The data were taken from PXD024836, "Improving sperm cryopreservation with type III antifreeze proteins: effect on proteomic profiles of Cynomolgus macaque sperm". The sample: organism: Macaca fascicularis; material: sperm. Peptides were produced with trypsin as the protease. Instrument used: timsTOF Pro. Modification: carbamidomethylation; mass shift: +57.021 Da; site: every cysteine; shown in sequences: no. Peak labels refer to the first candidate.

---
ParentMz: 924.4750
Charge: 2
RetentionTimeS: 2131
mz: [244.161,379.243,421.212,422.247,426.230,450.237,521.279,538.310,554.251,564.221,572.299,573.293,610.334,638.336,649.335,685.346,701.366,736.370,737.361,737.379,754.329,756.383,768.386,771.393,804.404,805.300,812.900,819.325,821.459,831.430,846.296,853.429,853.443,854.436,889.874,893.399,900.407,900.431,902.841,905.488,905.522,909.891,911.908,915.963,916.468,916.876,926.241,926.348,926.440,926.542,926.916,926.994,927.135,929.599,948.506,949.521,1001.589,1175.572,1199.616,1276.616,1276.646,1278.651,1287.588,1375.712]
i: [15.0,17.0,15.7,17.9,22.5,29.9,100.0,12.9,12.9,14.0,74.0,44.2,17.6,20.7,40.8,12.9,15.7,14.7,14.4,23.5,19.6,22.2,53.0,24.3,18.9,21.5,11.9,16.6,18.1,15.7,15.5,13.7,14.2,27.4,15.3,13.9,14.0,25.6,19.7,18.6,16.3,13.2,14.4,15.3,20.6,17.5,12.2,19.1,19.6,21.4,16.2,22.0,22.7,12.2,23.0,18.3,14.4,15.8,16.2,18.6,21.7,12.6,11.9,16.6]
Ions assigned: y_5 (572.299); y_7 +AQ (771.393); y_8 +E (900.431); y_11 +SLV (1199.616); y_14 2+ +HAQ (768.386); y_16 2+ +VA (853.443); b_5 (450.237); b_6 +A (521.279); b_7 +Q (649.335); b_8 +S (736.370); b_10 +LV (948.506); b_13 +EAQ (1276.646); b_9-H2O (831.430); a_5 (422.247); p-NH3 2+ (915.963); p-NH3 2+ M+1 (916.468)
Candidate: AAVAHAQSLVEAQPNVDK
Confidence in the match: 99%
Calculated mass: 1846.9537 Da
Mass error: -9.9 ppm
Backbone bonds with an ion: 9 of 17
Precursor neutral mass: 1846.935 Da
Order not shown by the fragments: V3-A4, L9-V10, A12-Q13, P14-K18